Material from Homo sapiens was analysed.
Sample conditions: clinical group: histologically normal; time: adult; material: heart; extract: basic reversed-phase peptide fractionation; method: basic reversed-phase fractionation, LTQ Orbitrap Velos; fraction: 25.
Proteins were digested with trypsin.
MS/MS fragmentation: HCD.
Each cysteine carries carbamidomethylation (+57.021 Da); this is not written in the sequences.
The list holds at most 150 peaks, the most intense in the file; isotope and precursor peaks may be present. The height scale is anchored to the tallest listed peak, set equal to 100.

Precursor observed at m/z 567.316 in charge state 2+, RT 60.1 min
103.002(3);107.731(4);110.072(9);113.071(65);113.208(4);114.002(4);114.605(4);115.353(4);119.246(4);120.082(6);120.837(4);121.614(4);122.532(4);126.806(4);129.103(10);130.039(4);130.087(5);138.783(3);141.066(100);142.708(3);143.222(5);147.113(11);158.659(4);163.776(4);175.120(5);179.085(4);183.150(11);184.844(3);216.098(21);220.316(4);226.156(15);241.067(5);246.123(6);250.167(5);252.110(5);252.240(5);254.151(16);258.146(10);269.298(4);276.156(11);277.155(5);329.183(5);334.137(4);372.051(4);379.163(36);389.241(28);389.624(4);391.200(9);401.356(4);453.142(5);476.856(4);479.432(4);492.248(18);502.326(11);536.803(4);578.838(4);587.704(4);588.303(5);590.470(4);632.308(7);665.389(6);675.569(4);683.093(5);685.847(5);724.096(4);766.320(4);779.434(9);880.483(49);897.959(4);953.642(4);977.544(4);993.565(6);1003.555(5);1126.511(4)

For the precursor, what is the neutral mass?
In daltons, 1132.617, from (m/z − 1.00728) × 2.

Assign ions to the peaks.
a1 = 113.071; y1-H2O = 129.103; y1-NH3 = 130.087; b1 = 141.066; y1 = 147.113; internal TN = 216.098; a2 = 226.156; b2 = 254.151; y2-H2O = 258.146; y2 = 276.156; internal YI = 277.155; internal ITN = 329.183; internal TNY = 379.163; y3 = 389.241; internal NYI = 391.200; internal ITNY = 492.248; y4 = 502.326; b5 = 632.308; y5 = 665.389; y6 = 779.434; y7 = 880.483; y8 = 993.565

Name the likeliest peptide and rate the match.
[Carbamyl]-PITNYILEK, secure